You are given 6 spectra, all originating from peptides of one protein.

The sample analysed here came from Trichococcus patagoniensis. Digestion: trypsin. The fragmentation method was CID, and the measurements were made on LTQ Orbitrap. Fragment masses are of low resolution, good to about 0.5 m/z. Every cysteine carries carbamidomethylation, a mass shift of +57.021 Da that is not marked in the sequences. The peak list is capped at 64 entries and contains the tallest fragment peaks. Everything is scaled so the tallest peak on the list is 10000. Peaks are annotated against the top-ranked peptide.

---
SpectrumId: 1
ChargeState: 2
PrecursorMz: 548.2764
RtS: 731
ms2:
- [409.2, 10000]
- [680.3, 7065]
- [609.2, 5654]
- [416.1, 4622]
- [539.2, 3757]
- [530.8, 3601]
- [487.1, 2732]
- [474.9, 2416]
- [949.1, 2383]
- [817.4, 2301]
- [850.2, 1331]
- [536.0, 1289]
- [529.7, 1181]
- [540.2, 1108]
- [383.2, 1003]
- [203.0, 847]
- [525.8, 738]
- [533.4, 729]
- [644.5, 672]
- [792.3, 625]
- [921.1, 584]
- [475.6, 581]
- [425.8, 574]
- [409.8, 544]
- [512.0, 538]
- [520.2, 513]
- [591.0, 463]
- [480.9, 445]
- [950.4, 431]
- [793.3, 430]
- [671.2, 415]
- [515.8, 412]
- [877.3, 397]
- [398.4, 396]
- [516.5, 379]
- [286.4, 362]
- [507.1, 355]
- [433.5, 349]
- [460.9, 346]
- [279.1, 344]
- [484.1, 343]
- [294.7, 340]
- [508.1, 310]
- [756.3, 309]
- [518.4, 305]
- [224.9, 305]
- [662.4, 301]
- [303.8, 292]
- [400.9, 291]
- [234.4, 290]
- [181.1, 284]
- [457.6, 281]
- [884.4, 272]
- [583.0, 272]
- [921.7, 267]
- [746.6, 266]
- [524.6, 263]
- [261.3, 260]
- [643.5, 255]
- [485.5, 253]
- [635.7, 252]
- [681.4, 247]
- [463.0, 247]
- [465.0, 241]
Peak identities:
y3	383.2
y5	609.2
y6	680.3
y7	817.4
y7^2+	409.2
y8^2+	474.9
b2	279.1
b3	416.1
b4	487.1
b7	850.2
b8	949.1
prec-18^2+	539.2
y6 iso1	681.4
Leading candidate: FMHAPEHVK, 99%

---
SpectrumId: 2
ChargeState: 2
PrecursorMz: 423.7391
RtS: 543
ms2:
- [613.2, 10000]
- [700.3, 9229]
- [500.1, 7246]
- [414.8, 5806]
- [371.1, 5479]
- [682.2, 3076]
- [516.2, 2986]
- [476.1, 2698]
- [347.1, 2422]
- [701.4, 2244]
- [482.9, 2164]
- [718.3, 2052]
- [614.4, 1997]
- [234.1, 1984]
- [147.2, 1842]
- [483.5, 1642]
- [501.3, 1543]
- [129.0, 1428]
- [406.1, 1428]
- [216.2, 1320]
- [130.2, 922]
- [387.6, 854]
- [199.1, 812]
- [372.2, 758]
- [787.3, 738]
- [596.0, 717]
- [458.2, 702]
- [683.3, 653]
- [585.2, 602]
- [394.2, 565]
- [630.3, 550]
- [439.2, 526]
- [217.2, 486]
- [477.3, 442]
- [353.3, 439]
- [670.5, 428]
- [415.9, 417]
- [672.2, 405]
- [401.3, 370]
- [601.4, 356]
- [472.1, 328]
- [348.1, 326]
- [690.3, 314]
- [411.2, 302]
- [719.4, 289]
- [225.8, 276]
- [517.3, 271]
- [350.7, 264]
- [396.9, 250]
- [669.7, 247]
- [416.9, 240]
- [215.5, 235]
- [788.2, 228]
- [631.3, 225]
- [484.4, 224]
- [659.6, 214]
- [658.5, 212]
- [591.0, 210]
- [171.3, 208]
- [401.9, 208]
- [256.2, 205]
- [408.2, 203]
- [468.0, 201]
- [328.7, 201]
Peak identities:
y1	147.2
y2	234.1
y3	347.1
y4	476.1
y6	690.3
b2	256.2
b3	371.1
b4	500.1
b5	613.2
b6	700.3
y2-18	216.2
y4-18	458.2
b6-18	682.2
a1 or y1-18	129.0
prec-18^2+	414.8
b3 iso1	372.2
y4 iso1	477.3
b4 iso1	501.3
b5 iso1	614.4
b6 iso1	701.4
Leading candidate: RVDELSK, 99%

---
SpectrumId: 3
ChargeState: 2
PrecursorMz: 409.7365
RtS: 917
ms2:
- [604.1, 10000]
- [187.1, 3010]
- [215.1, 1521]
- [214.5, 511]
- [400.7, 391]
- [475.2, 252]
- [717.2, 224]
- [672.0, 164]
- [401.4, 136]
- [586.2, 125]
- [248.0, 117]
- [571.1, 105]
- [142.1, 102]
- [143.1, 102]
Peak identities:
y2	248.0
y4	475.2
y5	604.1
y6	717.2
b2	215.1
b5	571.1
a2	187.1
prec-18^2+	400.7
Leading candidate: TIENLTK, 99%

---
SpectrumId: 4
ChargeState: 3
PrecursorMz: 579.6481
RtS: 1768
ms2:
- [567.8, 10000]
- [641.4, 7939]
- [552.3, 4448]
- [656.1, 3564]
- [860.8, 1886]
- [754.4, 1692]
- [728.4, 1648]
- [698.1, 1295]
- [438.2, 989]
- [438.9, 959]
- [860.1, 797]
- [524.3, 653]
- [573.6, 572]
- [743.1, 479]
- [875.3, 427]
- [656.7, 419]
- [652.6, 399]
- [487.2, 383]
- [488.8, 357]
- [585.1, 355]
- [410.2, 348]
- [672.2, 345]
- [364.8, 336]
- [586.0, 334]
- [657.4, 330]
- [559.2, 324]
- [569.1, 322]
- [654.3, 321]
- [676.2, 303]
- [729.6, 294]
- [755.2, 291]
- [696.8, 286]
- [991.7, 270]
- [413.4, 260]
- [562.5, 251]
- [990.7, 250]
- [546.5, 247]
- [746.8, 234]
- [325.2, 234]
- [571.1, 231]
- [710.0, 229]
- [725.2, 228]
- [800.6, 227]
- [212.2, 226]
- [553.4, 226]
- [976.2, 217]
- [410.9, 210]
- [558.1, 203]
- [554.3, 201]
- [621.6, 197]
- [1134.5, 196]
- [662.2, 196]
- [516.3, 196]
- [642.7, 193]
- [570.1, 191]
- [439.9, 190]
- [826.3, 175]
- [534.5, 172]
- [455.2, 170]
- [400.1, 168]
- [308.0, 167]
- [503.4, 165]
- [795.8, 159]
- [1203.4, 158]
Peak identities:
y6	728.4
y6^2+	364.8
y7	875.3
y8^2+	488.8
y9^2+	524.3
y10	1134.5
y10^2+	567.8
y11^2+	641.4
y12^2+	698.1
y13^2+	754.4
b3-18	325.2
y7^2+ or b4-18	438.2
y6 iso1	729.6
Leading candidate: QTLLFSATM[+15.9949]PDQIKK, 99%

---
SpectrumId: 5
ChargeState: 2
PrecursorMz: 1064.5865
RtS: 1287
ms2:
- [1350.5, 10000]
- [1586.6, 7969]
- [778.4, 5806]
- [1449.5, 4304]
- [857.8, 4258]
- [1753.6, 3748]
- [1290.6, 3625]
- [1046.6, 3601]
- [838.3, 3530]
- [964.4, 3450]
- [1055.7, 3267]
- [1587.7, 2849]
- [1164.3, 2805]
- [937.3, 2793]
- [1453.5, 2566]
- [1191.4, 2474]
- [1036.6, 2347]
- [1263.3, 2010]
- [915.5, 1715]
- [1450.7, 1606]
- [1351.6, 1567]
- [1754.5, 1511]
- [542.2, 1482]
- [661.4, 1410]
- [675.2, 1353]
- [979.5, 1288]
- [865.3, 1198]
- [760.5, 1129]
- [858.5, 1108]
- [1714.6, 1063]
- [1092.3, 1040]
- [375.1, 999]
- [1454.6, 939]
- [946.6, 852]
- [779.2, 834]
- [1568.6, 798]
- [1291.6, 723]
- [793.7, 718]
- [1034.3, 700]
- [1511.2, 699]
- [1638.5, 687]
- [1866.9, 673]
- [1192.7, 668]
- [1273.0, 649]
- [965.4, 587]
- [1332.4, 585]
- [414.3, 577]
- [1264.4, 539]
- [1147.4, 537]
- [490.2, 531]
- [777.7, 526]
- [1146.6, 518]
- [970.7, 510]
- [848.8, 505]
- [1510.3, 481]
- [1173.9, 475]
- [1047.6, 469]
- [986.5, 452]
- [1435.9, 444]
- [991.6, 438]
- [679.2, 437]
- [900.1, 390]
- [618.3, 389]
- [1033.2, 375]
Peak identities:
y3	375.1
y4	490.2
y6	618.3
y7	675.2
y8	838.3
y9	937.3
y10	1036.6
y11	1164.3
y12	1263.3
y13	1350.5
y14	1449.5
y15	1586.6
y15^2+	793.7
y16	1714.6
y16^2+	857.8
y17^2+	915.5
y18^2+	979.5
b4	414.3
b5	542.2
b6	679.2
b7	778.4
b8	865.3
b9	964.4
b10	1092.3
b11	1191.4
b12	1290.6
b13	1453.5
b16	1638.5
b17	1753.6
b18	1866.9
y11-18	1146.6
y11-17	1147.4
y13-18	1332.4
y15-18	1568.6
y16-18^2+	848.8
b6-18	661.4
b7-18	760.5
b9-18	946.6
prec-18^2+	1055.7
b7 iso1	779.2
b9 iso1	965.4
y12 iso1	1264.4
b12 iso1	1291.6
y13 iso1	1351.6
y14 iso1	1450.7
b13 iso1	1454.6
y15 iso1	1587.7
b17 iso1	1754.5
Leading candidate: LGKDKHVSVQVVYGGADISR, 99%

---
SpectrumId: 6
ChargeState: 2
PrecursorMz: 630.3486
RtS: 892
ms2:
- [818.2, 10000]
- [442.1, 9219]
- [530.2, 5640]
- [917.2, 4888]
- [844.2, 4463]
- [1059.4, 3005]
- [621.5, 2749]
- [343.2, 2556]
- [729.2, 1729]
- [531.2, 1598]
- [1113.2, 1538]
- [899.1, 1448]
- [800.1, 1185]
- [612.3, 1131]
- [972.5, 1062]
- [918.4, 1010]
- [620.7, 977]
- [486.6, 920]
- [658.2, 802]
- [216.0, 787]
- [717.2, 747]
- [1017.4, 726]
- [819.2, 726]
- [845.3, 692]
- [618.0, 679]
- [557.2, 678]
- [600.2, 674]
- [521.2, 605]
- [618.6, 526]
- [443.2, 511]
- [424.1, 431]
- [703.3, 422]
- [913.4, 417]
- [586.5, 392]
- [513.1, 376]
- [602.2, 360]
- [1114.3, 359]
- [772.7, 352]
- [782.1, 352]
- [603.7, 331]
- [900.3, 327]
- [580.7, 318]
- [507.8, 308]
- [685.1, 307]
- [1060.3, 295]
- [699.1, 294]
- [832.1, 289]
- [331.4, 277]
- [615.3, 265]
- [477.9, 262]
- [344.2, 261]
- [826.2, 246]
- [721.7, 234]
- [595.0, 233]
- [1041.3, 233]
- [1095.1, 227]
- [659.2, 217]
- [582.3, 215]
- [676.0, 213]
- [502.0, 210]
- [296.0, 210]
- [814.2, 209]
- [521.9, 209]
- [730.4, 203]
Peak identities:
y3	343.2
y4	442.1
y5	557.2
y6	658.2
y7	729.2
y8	844.2
y9	972.5
y9^2+	486.6
y10	1059.4
y10^2+	530.2
b6	602.2
b7	703.3
b8	818.2
b9	917.2
b11	1113.2
y4-18	424.1
y8-18	826.2
b5-18	513.1
b7-18	685.1
b8-18	800.1
b9-18	899.1
prec-18^2+	621.5
y4 iso1	443.2
y6 iso1	659.2
y7 iso1	730.4
b8 iso1	819.2
y8 iso1	845.3
y10 iso1	1060.3
b11 iso1	1114.3
Leading candidate: SLSKDATDVPVK, 99%

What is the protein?
DEAD-box ATP-dependent RNA helicase CshA (cshA, A0A2T5IF61).

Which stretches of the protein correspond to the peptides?
LGKDKHVSVQVVYGGADISR (92-111), QTLLFSATMPDQIKK (176-190), FMHAPEHVK (195-203), RVDELSK (251-257), TIENLTK (353-359), SLSKDATDVPVK (420-431).

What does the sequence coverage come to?
Of 524 residues, they cover 70 (13%).